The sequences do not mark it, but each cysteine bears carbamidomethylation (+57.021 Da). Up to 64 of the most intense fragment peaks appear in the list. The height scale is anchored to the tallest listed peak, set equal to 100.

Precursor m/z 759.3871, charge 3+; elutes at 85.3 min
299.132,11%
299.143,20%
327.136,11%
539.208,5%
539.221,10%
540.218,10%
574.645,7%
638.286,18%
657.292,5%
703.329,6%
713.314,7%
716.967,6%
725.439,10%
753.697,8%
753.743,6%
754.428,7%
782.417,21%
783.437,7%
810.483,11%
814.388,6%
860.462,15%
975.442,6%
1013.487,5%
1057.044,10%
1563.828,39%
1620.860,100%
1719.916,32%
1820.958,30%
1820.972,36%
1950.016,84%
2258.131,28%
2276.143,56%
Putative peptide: YYETVGPGLNFYFPPIDKR (0.90)
Modifications: none; Elemental formula: C110H154N24O29; Backbone bonds with an ion: 7 of 18; Precursor neutral mass: 2275.139 Da; Order not fixed by the main ion series: P7-F13, P14-R19
Annotated peaks:
  299.143 a2
  327.136 b2
  539.208 b4-H2O
  638.286 b5-H2O
  713.314 b6
  725.439 y6
  753.697 precursor-NH3+++
  782.417 y13++
  860.462 y15++
  1057.044 y18++
  1563.828 y13
  1620.860 y14
  1719.916 y15
  1820.972 y16
  1950.016 y17
  2276.143 precursor

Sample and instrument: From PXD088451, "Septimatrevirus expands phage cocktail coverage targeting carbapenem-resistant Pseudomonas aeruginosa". Protein digestion was performed with trypsin. Recorded on timsTOF HT.